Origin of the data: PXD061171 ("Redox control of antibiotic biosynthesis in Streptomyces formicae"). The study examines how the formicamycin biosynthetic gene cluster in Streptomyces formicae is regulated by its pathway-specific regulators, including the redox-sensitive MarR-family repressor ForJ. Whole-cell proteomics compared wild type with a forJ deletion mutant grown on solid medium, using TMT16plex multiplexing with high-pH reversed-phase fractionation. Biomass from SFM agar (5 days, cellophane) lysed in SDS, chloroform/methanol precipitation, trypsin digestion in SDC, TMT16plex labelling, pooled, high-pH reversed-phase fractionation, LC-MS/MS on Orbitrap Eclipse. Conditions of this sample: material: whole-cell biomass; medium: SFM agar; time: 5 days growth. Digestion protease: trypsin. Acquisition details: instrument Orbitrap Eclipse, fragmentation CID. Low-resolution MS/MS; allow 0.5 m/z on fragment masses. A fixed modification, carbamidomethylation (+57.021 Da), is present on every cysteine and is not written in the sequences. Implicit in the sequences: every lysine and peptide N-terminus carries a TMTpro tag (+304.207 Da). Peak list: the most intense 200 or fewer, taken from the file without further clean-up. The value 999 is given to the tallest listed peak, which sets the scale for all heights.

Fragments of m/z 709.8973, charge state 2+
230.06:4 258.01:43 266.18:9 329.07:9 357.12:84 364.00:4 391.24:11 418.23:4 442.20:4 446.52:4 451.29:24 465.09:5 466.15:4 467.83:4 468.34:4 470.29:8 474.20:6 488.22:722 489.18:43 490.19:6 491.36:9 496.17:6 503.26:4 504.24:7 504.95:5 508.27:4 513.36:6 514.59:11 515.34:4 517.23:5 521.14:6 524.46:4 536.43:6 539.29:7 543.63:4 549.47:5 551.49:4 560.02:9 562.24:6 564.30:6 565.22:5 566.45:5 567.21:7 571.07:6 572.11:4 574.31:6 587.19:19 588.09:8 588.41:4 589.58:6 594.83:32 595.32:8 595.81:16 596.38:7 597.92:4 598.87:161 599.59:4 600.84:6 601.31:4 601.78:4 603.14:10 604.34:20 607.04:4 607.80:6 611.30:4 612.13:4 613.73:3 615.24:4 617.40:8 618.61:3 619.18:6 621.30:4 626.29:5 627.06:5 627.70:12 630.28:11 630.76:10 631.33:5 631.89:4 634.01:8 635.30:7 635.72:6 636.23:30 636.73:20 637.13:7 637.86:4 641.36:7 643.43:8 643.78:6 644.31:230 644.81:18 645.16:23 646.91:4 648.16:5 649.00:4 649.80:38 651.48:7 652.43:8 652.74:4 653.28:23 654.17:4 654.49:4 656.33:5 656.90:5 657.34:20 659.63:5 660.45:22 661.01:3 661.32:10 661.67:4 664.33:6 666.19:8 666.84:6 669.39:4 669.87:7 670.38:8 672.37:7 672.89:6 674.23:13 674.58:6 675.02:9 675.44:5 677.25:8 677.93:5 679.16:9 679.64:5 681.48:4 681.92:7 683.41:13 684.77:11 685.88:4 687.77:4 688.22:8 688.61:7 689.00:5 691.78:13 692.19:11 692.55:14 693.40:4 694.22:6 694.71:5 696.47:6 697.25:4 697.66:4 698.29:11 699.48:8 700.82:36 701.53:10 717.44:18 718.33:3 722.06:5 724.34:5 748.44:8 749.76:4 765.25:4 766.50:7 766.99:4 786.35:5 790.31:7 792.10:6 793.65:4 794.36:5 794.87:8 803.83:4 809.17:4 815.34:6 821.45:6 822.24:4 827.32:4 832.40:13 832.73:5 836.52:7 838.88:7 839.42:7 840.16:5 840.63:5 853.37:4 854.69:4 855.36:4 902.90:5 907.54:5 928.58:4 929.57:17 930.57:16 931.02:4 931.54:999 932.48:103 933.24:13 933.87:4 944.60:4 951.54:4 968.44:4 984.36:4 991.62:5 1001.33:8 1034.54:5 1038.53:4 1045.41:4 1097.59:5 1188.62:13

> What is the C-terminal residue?
Leucine or isoleucine, symbol L/I.

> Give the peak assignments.
488.22	y4
604.34	b3
931.54	b6
700.82	precursor-H2O^2+
489.18	y4 isotope
932.48	b6 isotope

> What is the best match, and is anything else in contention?
LGELDVPCVL
Certainty: firm
Other candidates: none in contention

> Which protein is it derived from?
Alpha/beta hydrolase fold (KY5_7104, A0A291QKM5), residues 199 to 208.

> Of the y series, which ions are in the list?
y4.

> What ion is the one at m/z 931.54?
You are looking at b6 at m/z 931.54, which corresponds to the first 6 residues (LGELDV), charge 1+.

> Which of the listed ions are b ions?
b3 and b6.